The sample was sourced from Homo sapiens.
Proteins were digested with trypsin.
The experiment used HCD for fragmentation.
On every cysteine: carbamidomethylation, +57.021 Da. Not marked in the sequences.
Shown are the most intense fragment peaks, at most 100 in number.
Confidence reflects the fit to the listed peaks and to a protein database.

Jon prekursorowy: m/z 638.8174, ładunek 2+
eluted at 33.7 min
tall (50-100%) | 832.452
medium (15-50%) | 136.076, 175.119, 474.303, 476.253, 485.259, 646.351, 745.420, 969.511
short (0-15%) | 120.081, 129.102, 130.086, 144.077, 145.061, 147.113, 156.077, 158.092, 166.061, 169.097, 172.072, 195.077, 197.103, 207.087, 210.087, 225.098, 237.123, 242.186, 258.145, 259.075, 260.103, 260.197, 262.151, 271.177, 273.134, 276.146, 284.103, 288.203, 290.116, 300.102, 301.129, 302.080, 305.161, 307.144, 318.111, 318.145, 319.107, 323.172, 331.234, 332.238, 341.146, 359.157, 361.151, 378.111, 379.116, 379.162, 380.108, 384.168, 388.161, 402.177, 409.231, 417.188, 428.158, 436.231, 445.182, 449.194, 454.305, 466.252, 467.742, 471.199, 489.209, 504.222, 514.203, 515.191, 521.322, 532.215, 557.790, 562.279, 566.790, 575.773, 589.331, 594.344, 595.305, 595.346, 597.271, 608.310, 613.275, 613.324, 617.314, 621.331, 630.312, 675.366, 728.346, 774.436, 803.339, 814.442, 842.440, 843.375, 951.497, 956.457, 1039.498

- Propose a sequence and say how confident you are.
  [+43.0058]-TYHSVGDSVLR
Confidence in the match: confident

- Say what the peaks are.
  136.076 immonium Y; 145.061 b1; 158.092 y1-17; 175.119 y1; 197.103 internal HS-28; 207.087 internal HS-18; 225.098 internal HS; 271.177 y2-17; 273.134 internal YH-28; 288.203 y2; 290.116 b2-18; 301.129 internal YH; 307.144 b5-18^2+; 359.157 internal SVGD; 388.161 internal YHS; 417.188 a3; 445.182 b3; 474.303 y4; 476.253 y9-18^2+; 485.259 y9^2+; 504.222 a4; 514.203 b4-18; 532.215 b4; 557.790 y10-18^2+; 566.790 y10^2+; 589.331 y5; 613.275 b5-18; 646.351 y6; 745.420 y7; 803.339 b7; 814.442 y8-18; 832.452 y8; 951.497 y9-18; 969.511 y9

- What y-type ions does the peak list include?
  y1, y2, y4, y5, y6, y7, y8, y9 and y10.